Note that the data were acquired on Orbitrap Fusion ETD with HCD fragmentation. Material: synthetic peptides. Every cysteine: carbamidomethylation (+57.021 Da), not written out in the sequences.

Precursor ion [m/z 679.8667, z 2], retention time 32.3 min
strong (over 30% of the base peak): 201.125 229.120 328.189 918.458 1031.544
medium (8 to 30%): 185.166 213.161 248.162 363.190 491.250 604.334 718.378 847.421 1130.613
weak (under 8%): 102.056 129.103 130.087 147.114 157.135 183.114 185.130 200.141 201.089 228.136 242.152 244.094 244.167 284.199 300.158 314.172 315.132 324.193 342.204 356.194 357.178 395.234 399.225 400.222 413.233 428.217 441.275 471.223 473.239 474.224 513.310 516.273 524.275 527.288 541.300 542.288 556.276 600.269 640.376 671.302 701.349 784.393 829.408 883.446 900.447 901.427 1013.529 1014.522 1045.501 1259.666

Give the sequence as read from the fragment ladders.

Precursor m/z = 679.8667, charge = 2+, neutral mass = 1357.719 Da.

y ions in order from the C-terminus, measured from water plus a proton (19.018):
y1 147.114: +128.096 = K
y2 248.162: +101.048 = T
y3 363.190: +115.028 = D
y4 491.250: +128.060 = Q
y5 604.334: +113.084 = L/I
y6 718.378: +114.044 = N
y7 847.421: +129.043 = E
y8 918.458: +71.037 = A
y9 1031.544: +113.086 = L/I
y10 1130.613: +99.069 = V
y11 1259.666: +129.053 = E
Remaining mass between the last y ion and MH+: 99.06 = V

Stepping through the b ions from the N-terminus, beginning from a proton (1.007):
b2 229.120: +228.113 = a gap that could be D + L/I, or E + V, or M + P
b3 328.189: +99.069 = V
b4 441.275: +113.086 = L/I

The peptide matched here is VEVLAENIQDTK; its mass is calculated as 1357.709 Da. Telling L from I takes more than these masses.

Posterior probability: 99%
Identified fragments: 229.120 = b2, 918.458 = y8, 201.125 = a2, 1031.544 = y9, 328.189 = b3, 847.421 = y7, 1130.613 = y10, 491.250 = y4, 718.378 = y6, 248.162 = y2, 185.166 = int. VL-28, 363.190 = y3, 604.334 = y5, 213.161 = int. VL, 428.217 = int. LAEN, 474.224 = y4-17, 315.132 = int. AEN, 829.408 = y7-18, 473.239 = y4-18, 244.094 = int. EN, 342.204 = int. EVL, 185.130 = int. LA, 147.114 = y1, 324.193 = int. EVL-18, 284.199 = int. VLA, 129.103 = y1-18, 441.275 = b4, 357.178 = int. ENI, 900.447 = y8-18, 242.152 = int. IQ, 901.427 = y8-17, 701.349 = y6-17, 102.056 = Imm-E, 1014.522 = y9-17, 201.089 = int. AE, 1013.529 = y9-18, 314.172 = int. LAE, 1259.666 = y11, 157.135 = int. LA-28, 516.273 = y9^2, 228.136 = int. NI, 471.223 = int. NIQD, 356.194 = int. NIQ, 130.087 = y1-17, 200.141 = int. NI-28